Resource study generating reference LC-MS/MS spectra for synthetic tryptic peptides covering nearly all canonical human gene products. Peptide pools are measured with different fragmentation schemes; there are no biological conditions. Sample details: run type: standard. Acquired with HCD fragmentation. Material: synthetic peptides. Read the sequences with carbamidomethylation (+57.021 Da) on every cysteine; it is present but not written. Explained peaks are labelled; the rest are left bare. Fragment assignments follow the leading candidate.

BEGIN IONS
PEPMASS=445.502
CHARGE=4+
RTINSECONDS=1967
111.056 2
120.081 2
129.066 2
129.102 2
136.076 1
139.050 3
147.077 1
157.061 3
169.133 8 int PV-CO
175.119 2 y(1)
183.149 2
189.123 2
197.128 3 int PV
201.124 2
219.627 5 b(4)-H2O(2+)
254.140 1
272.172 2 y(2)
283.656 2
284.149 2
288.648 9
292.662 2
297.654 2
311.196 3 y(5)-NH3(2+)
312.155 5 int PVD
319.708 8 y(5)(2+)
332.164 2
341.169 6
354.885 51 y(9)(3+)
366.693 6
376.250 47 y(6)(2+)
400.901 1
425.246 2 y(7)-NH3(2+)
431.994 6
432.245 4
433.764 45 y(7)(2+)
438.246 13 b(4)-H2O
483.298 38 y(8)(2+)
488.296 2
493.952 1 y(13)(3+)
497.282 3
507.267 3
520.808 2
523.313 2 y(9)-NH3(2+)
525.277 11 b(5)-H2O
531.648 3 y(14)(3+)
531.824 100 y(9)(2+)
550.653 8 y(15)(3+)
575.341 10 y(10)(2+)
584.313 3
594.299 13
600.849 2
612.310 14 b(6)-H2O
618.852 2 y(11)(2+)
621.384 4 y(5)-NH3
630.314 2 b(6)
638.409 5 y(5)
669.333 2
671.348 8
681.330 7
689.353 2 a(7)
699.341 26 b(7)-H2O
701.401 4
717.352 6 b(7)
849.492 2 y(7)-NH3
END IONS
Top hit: EGLRSSSPVDLPLRPR (secure, 99%)
Mods: none
Chemical formula: C76H131N25O24
Calculated monoisotopic mass: 1777.9799 Da
Cleavages seen: 12 of 15
Measured neutral mass: 1777.979 Da